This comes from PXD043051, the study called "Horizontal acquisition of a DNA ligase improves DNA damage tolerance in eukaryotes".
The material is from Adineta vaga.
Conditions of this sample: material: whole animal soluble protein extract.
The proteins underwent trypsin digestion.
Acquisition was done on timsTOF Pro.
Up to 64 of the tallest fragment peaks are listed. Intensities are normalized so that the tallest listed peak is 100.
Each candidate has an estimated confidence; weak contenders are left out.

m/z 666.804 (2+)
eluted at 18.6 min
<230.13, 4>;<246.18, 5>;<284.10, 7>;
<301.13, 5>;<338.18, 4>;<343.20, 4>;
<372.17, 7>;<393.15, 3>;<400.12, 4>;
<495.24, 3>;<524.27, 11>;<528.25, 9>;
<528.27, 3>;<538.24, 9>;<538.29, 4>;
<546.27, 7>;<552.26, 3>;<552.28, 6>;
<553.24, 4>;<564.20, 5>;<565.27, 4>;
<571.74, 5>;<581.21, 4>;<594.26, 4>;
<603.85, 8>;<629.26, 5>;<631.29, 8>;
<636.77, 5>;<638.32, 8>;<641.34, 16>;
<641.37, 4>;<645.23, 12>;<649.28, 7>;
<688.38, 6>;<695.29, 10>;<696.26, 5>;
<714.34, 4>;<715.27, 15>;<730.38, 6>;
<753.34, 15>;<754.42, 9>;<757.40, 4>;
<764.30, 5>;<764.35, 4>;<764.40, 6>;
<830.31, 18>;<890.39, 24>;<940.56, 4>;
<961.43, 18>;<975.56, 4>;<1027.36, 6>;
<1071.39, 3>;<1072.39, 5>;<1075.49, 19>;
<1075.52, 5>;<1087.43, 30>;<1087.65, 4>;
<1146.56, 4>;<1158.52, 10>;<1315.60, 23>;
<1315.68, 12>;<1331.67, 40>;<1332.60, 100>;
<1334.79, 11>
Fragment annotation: 246.18 y2 +VK, 524.27 y4 +YD, 638.32 y5 +N, 753.34 y6 +D, 890.39 y7 +H, 961.43 y8 +A, 1075.49 y9 +N, 538.24 y9(2+), 631.29 y10(2+) +W, 372.17 b3 +AWN, 695.29 b6 +AHD, 1087.43 b9 +NYD, 343.20 y3-H2O, 230.13 a2, 1332.60 p
Proposed peptides:
1. AWNAHDNYDVK	0.99
Modified residues: none
Chemical formula: C59H81N17O19
Monoisotopic mass: 1331.5895 Da
Matched intensity: 44%
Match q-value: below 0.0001
Precursor neutral mass: 1331.593 Da
Stretches of unproven order: Y8-D9, V10-K11